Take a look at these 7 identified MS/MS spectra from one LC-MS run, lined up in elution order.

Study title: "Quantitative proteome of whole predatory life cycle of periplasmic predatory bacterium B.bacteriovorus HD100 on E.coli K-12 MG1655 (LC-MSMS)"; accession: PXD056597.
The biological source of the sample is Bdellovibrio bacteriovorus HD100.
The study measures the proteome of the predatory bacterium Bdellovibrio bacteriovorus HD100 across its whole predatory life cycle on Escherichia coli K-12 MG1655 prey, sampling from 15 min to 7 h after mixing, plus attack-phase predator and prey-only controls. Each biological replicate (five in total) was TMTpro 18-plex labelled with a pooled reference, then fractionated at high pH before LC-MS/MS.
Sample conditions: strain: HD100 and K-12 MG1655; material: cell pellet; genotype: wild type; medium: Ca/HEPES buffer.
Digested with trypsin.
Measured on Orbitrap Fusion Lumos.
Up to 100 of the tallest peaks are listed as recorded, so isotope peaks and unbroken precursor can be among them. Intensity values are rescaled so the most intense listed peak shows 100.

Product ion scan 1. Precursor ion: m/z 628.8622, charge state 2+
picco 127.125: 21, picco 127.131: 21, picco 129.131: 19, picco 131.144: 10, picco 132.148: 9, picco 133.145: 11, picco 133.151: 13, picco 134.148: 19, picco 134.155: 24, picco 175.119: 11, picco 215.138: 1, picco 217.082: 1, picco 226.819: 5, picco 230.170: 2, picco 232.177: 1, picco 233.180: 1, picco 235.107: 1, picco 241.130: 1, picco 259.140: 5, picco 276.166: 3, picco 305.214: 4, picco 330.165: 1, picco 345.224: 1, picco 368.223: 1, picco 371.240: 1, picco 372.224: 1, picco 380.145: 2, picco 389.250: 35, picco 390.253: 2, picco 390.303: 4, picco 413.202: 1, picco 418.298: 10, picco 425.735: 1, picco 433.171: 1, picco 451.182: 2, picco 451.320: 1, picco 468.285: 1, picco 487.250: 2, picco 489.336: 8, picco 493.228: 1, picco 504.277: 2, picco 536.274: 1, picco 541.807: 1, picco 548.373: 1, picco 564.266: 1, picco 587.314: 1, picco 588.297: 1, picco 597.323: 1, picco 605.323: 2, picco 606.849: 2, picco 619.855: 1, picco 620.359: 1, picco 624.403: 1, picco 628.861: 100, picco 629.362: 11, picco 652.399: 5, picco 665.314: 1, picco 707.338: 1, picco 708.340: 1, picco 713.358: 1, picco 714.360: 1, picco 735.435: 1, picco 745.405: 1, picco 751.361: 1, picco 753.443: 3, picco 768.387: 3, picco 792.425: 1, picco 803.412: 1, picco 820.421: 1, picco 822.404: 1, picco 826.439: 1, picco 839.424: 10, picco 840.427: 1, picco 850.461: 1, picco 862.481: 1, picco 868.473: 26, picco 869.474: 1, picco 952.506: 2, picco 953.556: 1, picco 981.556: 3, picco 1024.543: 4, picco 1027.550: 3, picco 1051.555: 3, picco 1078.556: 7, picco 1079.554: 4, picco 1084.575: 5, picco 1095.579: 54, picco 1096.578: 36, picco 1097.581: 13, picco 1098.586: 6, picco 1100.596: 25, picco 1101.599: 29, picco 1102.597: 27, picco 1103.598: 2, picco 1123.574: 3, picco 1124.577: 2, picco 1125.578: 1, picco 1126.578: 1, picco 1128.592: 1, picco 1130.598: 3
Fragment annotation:
127.125	reporter
127.131	reporter
129.131	reporter
131.144	reporter
132.148	reporter
133.145	reporter
133.151	reporter
134.148	reporter
134.155	reporter
175.119	y1
215.138	internal IT
217.082	internal TD
235.107	internal AY
259.140	y2-NH3
276.166	y2
305.214	intact tag
330.165	internal TDI
371.240	y3-H2O
372.224	y3-NH3
380.145	internal YTD
389.250	y3
390.253	y3 iso1
390.303	a1
418.298	b1
451.182	internal AYTD
487.250	y4-NH3
489.336	b2
493.228	internal YTDI
504.277	y4
587.314	y5-H2O
588.297	y5-NH3
605.323	y5
619.855	prec-H2O^2
620.359	prec-H2O^2 iso1
624.403	a3
628.861	prec^2
629.362	prec^2 iso1
652.399	b3
735.435	b4-H2O
751.361	y6-NH3
753.443	b4
768.387	y6
822.404	y7-NH3
839.424	y7
840.427	y7 iso1
850.461	b5-H2O
868.473	b5
869.474	b5 iso1
953.556	a6
981.556	b6
Putative peptide: [TMTpro]-IAYTDITR (confidence 0.99)

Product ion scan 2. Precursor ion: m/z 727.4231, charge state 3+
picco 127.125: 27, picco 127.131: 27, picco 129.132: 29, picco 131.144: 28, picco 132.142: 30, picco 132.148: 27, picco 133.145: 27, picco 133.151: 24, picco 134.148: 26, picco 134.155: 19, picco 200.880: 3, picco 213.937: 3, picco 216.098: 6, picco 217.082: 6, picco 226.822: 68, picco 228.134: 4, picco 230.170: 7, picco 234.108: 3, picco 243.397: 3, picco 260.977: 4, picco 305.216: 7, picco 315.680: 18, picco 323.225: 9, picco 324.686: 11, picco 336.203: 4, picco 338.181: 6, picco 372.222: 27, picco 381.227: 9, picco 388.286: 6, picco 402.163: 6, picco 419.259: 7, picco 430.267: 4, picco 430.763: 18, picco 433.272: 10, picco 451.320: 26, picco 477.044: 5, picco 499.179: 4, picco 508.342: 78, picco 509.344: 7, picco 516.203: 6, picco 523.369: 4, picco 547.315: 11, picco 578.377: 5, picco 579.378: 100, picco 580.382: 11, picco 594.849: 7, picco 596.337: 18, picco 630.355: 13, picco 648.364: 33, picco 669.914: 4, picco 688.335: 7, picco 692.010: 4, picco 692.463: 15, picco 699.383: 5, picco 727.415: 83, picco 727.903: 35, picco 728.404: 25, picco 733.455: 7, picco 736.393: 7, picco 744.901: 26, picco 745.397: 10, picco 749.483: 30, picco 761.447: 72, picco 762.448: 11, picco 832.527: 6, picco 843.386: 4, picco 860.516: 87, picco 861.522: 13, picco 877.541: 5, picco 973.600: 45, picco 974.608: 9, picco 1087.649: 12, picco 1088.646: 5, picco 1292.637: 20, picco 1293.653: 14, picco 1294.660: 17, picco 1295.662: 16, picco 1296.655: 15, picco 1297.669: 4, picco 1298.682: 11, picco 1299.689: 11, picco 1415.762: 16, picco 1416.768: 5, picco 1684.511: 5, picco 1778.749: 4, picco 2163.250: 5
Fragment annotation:
127.125	reporter
127.131	reporter
129.132	reporter
131.144	reporter
132.142	reporter
132.148	reporter
133.145	reporter
133.151	reporter
134.148	reporter
134.155	reporter
216.098	internal NT
217.082	internal TD
228.134	internal IN
305.216	intact tag
402.163	internal TDQG
419.259	b1
430.763	y6-NH3^2
451.320	y1
508.342	y2
509.344	y2 iso1
547.315	b2
579.378	y3
580.382	y3 iso1
630.355	b3-H2O
648.364	b3
692.463	y4
733.455	a4
749.483	y5
761.447	b4
762.448	b4 iso1
832.527	a5
860.516	b5
861.522	b5 iso1
877.541	y6
973.600	b6
974.608	b6 iso1
1087.649	b7
1088.646	b7 iso1
Putative peptide: [TMTpro]-NQTIVINTDQGIAGK[TMTpro] (confidence 0.99)

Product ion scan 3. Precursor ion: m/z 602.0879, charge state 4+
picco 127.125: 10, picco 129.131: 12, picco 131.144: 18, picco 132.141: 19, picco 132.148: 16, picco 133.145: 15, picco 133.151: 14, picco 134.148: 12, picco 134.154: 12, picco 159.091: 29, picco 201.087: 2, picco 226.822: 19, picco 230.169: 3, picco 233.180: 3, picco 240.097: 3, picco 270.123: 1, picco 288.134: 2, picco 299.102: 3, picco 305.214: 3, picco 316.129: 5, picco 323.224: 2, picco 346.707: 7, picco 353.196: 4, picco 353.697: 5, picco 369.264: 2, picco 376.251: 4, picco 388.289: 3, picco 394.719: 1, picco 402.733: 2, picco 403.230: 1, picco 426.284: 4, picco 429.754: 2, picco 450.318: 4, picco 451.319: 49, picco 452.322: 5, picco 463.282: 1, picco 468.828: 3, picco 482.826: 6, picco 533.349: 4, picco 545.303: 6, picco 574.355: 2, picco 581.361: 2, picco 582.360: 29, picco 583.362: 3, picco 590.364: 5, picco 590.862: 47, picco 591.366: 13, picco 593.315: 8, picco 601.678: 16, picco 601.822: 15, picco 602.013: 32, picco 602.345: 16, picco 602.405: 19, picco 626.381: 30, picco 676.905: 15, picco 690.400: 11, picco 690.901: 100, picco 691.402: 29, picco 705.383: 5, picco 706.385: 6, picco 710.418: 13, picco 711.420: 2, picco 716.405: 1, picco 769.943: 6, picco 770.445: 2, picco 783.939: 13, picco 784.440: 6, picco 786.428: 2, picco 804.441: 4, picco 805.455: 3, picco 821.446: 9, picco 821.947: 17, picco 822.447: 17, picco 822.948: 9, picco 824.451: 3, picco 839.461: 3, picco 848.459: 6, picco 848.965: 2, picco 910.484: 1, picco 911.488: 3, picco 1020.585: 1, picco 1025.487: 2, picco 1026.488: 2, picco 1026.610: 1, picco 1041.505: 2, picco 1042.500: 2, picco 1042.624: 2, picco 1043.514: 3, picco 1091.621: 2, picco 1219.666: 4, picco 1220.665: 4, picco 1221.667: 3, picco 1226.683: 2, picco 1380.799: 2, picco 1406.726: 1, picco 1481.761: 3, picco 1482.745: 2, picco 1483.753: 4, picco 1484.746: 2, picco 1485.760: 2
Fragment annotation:
127.125	reporter
129.131	reporter
131.144	reporter
132.141	reporter
132.148	reporter
133.145	reporter
133.151	reporter
134.148	reporter
134.154	reporter
159.091	W immonium
201.087	internal AE
288.134	internal EW-CO
305.214	intact tag
316.129	internal EW
369.264	b1^2
426.284	b3^2
451.319	y1
452.322	y1 iso1
482.826	b4^2
533.349	b5^2
582.360	y2
583.362	y2 iso1
590.862	b6^2
591.366	b6^2 iso1
626.381	b7^2
690.901	b8^2
691.402	b8^2 iso1
710.418	y3
711.420	y3 iso1
783.939	b9^2
784.440	b9^2 iso1
821.446	y4-H2O
839.461	y4
848.459	b10^2
848.965	b10^2 iso1
1380.799	b8
Putative peptide: [TMTpro]-K[TMTpro]GGLTDAEWEQMK[TMTpro] (confidence 0.99)

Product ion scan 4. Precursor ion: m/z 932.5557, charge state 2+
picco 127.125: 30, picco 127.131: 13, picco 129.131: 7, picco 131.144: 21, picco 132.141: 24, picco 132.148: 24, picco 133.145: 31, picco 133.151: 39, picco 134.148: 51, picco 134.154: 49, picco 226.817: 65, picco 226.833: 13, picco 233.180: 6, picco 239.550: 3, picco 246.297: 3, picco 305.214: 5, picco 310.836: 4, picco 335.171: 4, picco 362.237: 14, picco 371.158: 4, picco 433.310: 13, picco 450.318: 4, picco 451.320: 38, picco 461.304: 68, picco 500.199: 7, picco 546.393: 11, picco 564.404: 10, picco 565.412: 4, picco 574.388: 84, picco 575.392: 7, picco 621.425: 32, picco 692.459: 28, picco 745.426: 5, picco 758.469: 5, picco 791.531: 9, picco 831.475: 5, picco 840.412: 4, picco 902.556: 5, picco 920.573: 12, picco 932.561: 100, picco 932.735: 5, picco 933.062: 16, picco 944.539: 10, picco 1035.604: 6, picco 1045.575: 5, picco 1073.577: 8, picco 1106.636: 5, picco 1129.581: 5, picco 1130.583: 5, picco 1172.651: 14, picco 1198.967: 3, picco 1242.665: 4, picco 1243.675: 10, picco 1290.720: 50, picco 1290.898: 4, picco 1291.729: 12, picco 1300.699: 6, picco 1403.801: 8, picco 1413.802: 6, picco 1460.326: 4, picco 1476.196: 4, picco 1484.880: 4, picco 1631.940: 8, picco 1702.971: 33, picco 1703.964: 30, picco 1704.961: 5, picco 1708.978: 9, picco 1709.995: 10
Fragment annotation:
127.125	reporter
127.131	reporter
129.131	reporter
131.144	reporter
132.141	reporter
132.148	reporter
133.145	reporter
133.151	reporter
134.148	reporter
134.154	reporter
305.214	intact tag
362.237	b1
371.158	internal PSAD
433.310	a2
451.320	y1
461.304	b2
500.199	internal PSADE
546.393	a3
564.404	y2
565.412	y2 iso1
574.388	b3
575.392	b3 iso1
621.425	y3
692.459	y4
758.469	b5
791.531	y5
902.556	y6-H2O
920.573	y6
932.561	prec^2
933.062	prec^2 iso1
944.539	b7
1035.604	y7
1073.577	b8
1106.636	y8
1172.651	b9
1243.675	b10
1290.720	y10
1291.729	y10 iso1
1300.699	b11
1403.801	y11
1413.802	b12
1484.880	y12-H2O
Putative peptide: [TMTpro]-GVIPSADEVAGLK[TMTpro] (confidence 0.99)

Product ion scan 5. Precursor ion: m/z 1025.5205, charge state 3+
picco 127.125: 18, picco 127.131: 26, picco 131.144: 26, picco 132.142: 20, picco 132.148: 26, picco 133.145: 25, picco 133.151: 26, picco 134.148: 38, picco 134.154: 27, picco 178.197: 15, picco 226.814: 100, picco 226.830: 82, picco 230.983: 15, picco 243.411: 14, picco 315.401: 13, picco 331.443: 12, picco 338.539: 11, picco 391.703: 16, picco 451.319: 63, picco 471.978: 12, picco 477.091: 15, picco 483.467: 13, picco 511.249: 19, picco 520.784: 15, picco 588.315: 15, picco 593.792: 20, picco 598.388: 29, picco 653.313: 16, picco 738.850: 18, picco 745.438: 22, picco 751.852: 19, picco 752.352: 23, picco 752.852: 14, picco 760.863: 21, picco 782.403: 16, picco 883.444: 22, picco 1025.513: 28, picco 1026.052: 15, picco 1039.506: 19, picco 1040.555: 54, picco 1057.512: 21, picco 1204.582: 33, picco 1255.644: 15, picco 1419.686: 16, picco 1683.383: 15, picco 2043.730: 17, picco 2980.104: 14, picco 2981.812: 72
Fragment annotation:
127.125	reporter
127.131	reporter
131.144	reporter
132.142	reporter
132.148	reporter
133.145	reporter
133.151	reporter
134.148	reporter
134.154	reporter
451.319	y1
520.784	y6^2
598.388	y2
782.403	b4
883.444	b5
1025.513	prec^3
1039.506	b7-H2O
1040.555	y6
1057.512	b7
1204.582	b8
1255.644	y8
1419.686	b10
Putative peptide: [TMTpro]-FNSETSSFTNTISVTNPTEDFK[TMTpro] (confidence 0.90)

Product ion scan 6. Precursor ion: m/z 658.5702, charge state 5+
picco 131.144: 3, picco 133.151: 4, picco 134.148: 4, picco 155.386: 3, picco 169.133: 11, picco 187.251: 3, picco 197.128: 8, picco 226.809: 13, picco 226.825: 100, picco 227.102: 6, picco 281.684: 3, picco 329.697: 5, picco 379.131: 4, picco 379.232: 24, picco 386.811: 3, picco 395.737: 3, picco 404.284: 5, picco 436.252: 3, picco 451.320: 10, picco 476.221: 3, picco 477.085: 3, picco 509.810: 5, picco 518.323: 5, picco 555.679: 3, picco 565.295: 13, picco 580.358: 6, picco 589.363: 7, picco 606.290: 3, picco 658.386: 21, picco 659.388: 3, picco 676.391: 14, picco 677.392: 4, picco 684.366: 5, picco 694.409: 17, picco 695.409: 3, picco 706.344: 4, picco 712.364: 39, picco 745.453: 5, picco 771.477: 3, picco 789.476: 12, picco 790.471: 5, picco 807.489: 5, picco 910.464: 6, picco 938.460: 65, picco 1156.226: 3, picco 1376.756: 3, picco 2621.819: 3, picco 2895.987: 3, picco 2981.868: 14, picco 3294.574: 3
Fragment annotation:
131.144	reporter
133.151	reporter
134.148	reporter
281.684	y2-H2O^2
395.737	y4-NH3^2
404.284	b1
451.320	y1
518.323	b2
580.358	y2
589.363	b3
676.391	b4
677.392	b4 iso1
694.409	y3
695.409	y3 iso1
771.477	b5-H2O
789.476	b5
807.489	y4
Putative peptide: [TMTpro]-VNASLPEGATPDTVTLEQAVALINEK[TMTpro] (confidence 0.90)

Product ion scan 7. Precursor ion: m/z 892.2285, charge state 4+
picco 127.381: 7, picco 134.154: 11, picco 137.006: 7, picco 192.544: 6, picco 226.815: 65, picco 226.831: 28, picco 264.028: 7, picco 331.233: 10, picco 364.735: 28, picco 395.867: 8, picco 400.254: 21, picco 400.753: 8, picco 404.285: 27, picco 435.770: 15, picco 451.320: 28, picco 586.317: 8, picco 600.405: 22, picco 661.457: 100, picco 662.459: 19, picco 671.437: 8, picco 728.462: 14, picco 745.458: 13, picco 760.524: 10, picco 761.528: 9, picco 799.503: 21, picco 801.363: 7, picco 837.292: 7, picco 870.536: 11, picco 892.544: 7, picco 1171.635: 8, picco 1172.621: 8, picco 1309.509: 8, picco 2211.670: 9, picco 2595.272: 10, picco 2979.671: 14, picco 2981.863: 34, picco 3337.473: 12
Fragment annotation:
134.154	reporter
331.233	y3^2
404.285	b1
451.320	y1
600.405	b3
661.457	y3
662.459	y3 iso1
671.437	b4
728.462	b5
760.524	y4
761.528	y4 iso1
799.503	b6
870.536	b7
1171.635	b10
Putative peptide: [TMTpro]-VPVAGAAEDGITSFDPQSVMEGTELVPLK[TMTpro] (confidence 0.90)